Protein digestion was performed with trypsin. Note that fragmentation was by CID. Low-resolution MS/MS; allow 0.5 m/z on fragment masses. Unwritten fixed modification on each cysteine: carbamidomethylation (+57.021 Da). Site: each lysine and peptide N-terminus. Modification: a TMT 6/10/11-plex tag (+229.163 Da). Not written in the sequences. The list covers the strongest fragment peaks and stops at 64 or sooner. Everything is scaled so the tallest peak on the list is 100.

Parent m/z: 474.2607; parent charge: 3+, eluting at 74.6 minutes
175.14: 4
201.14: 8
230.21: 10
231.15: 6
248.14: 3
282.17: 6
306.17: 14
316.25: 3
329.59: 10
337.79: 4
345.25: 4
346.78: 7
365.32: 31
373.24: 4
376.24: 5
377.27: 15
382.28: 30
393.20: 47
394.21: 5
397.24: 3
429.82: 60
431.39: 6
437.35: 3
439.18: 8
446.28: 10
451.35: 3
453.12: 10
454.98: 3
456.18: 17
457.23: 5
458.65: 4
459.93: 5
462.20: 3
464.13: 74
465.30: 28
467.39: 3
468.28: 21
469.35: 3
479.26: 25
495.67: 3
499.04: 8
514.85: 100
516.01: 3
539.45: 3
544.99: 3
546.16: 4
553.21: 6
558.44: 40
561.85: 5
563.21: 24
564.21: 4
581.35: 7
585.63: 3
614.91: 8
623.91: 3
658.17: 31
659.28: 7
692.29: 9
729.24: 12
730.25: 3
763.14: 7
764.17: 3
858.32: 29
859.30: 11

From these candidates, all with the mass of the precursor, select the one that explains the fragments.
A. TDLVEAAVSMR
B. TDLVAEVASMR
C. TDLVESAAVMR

Answer B: TDLVAEVASMR. Matched b and y ions: 12 for A, 16 for B and 8 for C.

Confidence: firm
Peaks accounted for:
y1 175.14
y5^2 282.17
y2 306.17
b4^2 329.59
y6^2 346.78
b5^2 365.32
y7^2 382.28
y3 393.20
y3 iso1 394.21
b6^2 429.82
b2 446.28
y4 464.13
y4 iso1 465.30
prec-H2O^3 468.28
b7^2 or y9-H2O^2 479.26
b8^2 514.85
b9^2 558.44
y5 563.21
y5 iso1 564.21
b10-H2O^2 614.91
b4 658.17
b4 iso1 659.28
y6 692.29
b5 729.24
b5 iso1 730.25
b6 858.32
b6 iso1 859.30